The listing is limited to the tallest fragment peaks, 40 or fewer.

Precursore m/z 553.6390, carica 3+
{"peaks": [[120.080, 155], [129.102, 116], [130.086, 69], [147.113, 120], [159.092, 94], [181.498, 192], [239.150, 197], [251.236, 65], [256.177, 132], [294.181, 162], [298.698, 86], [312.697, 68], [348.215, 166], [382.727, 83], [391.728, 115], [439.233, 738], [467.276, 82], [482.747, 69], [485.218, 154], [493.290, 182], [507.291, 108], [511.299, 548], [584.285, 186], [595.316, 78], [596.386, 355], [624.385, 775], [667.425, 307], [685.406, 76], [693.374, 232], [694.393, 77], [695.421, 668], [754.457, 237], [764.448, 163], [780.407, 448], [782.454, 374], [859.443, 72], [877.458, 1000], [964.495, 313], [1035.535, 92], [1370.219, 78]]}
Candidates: {"VRPGTIASPSWNVFK": "99%"}
Mods: none; Monoisotopic mass: 1657.8940 Da; Mass error: +0.7 ppm; Explained intensity: 92%; Cleavages seen: 10 of 14; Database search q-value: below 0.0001; Precursor neutral mass: 1657.895 Da; Order taken from the database: V1-R2, P3-T5, N12-V13
Fragment ions: 877.458: y7 | 624.385: b6 | 439.233: y7++ | 695.421: b7 | 511.299: b5 | 780.407: y6 | 782.454: b8 | 596.386: a6 | 964.495: y8 | 667.425: a7 | 754.457: a8 | 693.374: y5 | 239.150: b2-NH3 | 584.285: internal-PSWNV | 493.290: b5-H2O | 348.215: b7++ | 764.448: b8-H2O | 294.181: y2 | 120.080: b2-NH3++ | 485.218: internal-PSWN | 256.177: b2 | 147.113: y1 | 129.102: y1-H2O | 391.728: b8++ | 507.291: y4 | 159.092: imm. W | 1035.535: y9 | 382.727: b8-H2O++ | 859.443: y7-H2O | 130.086: y1-NH3 | 482.747: y8++ | 312.697: b6++

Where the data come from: The sample derives from Toxoplasma gondii ME49. Experimental condition: strain: ME49; extract: in-gel tryptic digest. Proteolysis: trypsin. Instrument used: Orbitrap Eclipse.